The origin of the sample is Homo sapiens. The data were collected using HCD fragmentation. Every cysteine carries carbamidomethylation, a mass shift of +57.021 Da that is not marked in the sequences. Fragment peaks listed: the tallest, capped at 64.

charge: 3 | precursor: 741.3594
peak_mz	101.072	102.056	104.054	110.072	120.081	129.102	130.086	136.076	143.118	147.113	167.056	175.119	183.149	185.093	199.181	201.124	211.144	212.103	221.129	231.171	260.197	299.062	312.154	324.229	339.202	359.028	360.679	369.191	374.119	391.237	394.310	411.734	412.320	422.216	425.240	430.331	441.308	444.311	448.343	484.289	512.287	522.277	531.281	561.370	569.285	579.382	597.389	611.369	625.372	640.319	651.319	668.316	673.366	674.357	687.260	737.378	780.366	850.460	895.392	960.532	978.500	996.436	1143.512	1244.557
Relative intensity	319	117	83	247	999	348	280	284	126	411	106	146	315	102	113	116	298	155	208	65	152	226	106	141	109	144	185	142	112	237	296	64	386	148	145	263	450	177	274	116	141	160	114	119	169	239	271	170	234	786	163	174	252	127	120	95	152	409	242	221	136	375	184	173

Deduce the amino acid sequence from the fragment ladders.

A neutral mass of 2221.056 Da follows from the precursor at m/z 741.3594 with charge 3+.

y series, reading in from the C-terminus, initial value water plus a proton (19.018):
y1 147.113: +128.095 = K
y2 260.197: +113.084 = L/I
y3 391.237: +131.040 = M
y4 522.277: +131.040 = M
y5 651.319: +129.042 = E
y6 780.366: +129.047 = E
y7 895.392: +115.026 = D
y8 996.436: +101.044 = T
y9 1143.512: +147.076 = F
y10 1244.557: +101.045 = T
Whole peptide (MH+) minus the last y ion: 977.51 = residues not identified by this step

b-ion ladder, read starting at the N-terminus, from a single proton (1.007):
b? 422.216: +421.209 = residues not identified by this step
b? 569.285: +147.069 = F
b? 640.319: +71.034 = A
b? 737.378: +97.059 = P
b? 850.460: +113.082 = L/I

Across the two ladders, b 850.460 to the complement of y 1244.557: 128.05 = Q

Putting the steps together: {421.209}FAPLQTFTDEEMMLK. This is not a full sequence. L stands for leucine or isoleucine, which have the same mass.

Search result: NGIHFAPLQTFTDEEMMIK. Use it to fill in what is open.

421.209 Da is NGIH, whose residues add up to 421.207.
Whole peptide: calculated 2221.055 Da, measured 2221.056.

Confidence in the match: 0.99
Identified fragments:
120.081 → Imm-F
640.319 → b(6)
147.113 → y(1)
850.460 → b(8)
996.436 → y(8)
129.102 → y(1)-H2O
101.072 → Imm-Q
183.149 → internal PL-CO
211.144 → internal PL
130.086 → y(1)-NH3
110.072 → Imm-H
895.392 → y(7)
391.237 → y(3)
360.679 → b(7)-NH3²⁺
1143.512 → y(9)
1244.557 → y(10)
569.285 → b(5)
651.319 → y(5)
522.277 → y(4)
260.197 → y(2)
780.366 → y(6)
422.216 → b(4)
369.191 → b(7)²⁺
102.056 → Imm-E
531.281 → b(10)-H2O²⁺
374.119 → internal DEE
339.202 → internal PLQ
312.154 → b(6)-NH3²⁺
737.378 → b(7)
104.054 → Imm-M